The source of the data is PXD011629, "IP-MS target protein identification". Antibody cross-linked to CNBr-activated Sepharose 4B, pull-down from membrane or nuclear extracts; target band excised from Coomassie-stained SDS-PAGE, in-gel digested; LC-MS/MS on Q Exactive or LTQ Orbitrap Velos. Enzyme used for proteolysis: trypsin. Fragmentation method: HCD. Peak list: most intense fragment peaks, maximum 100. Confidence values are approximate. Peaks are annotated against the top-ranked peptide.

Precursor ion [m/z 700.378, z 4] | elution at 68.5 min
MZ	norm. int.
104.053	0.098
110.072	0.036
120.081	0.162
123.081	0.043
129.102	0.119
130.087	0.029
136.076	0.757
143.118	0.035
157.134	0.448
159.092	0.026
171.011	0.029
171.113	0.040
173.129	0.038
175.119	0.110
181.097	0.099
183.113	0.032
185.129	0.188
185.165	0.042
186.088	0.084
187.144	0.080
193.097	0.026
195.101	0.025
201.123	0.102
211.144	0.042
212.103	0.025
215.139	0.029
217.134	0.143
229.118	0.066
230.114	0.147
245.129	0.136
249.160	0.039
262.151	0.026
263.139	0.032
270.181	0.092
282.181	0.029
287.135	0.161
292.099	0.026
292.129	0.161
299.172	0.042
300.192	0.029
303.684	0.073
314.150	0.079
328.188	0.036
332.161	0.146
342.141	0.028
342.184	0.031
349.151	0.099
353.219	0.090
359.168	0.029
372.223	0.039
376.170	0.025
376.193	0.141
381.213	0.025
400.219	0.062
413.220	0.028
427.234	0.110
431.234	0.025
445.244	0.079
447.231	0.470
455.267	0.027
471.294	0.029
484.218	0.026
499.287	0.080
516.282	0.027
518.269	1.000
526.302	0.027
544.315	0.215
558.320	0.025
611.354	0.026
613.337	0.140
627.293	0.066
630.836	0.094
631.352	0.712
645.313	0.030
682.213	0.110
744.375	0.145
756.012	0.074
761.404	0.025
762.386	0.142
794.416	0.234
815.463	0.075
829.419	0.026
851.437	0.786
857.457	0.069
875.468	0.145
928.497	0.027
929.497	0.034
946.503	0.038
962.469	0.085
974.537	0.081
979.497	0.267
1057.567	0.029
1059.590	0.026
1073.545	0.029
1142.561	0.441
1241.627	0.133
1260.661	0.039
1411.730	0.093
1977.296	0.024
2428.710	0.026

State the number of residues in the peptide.
Residue count: 26.

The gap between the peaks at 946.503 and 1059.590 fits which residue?
Peak-to-peak difference 113.087; matches leucine or isoleucine (L/I), residue mass 113.084.

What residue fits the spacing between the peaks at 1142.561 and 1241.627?
Measured gap 99.066 versus residue mass 99.068: a match to valine (V).

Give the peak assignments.
ion	m/z
y1+	175.119
y2+	262.151
y3+	376.193
y4+	447.231
y5+	518.269
y6+	631.352
y7+	794.416
y8+	851.437
y9+	979.497
y10+	1142.561
y11+	1241.627
y13+	1411.730
b2+	185.129
b3+	282.181
b5+	516.282
b8+	815.463
b9+	946.503
b10+	1059.590
y3-NH3+	359.168
y6-H2O+	613.337
y9-NH3+	962.469
b6-H2O+	611.354
b9-H2O+	928.497
a2+	157.134
GL-CO internal	143.118
GL internal	171.113
SL-CO internal	173.129
SL-H2O internal	183.113
QG internal	186.088
SL internal	201.123
LP internal	211.144
TQ-H2O internal	212.103
PF-CO internal	217.134
TQ internal	230.114
PF internal	245.129
VY internal	263.139
GLV internal	270.181
TQG internal	287.135
YQ internal	292.129
QGL internal	299.172
SLV internal	300.192
PFS-H2O internal	314.150
PFS internal	332.161
YQG internal	349.151
TQGL internal	400.219
LVSM internal	431.234
LPFS internal	445.244
PFSLV internal	544.315
imm(M)	104.053
imm(F)	120.081
imm(Y)	136.076

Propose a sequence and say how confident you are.
ALPFSLVSMLVTQGLVYQGYLAANSR
Est. probability: 99%